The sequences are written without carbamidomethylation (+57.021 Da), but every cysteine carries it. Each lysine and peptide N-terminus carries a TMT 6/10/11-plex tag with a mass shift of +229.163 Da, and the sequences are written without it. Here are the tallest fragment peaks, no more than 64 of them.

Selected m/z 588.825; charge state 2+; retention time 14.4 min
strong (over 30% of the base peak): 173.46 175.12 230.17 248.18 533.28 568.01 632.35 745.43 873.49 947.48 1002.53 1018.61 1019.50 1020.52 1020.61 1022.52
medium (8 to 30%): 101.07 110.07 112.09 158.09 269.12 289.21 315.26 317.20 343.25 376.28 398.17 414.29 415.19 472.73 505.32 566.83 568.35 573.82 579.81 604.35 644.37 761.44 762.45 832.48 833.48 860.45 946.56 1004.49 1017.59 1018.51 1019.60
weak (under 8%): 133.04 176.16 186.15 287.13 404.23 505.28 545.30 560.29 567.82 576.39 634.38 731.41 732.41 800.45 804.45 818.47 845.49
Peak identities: 175.12 = y1, 545.30 = y4, 644.37 = y5, 860.45 = y7, 317.20 = b1, 404.23 = b2, 533.28 = b3, 632.35 = b4, 745.43 = b5, 873.49 = b6, 1002.53 = b7, 158.09 = y1-17, 287.13 = y2-17, 415.19 = y3-17, 289.21 = a1, 505.28 = a3, 604.35 = a4, 845.49 = a6, 579.81 = precursor-18^2, 101.07 = imm. Q, 112.09 = imm. R-17, 230.17 = intact tag
Sequence: SSEVLQER
Est. probability: 0.99
PTMs: only the fixed ones
Elemental formula: C46[13C]4H86N13[15N]O18
Theoretical neutral mass: 1175.6349 Da
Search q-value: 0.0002
From protein: Phospholipid-transporting ATPase IK (ATP8B3, O60423)
Location: 890-897

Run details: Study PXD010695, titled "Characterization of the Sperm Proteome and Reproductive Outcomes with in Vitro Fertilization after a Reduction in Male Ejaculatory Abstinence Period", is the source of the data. The material is from Homo sapiens. Conditions of this sample: material: sperm from semen; clinical group: normal. Proteolysis: trypsin. Instrument used: Orbitrap Fusion. Fragmentation used: HCD.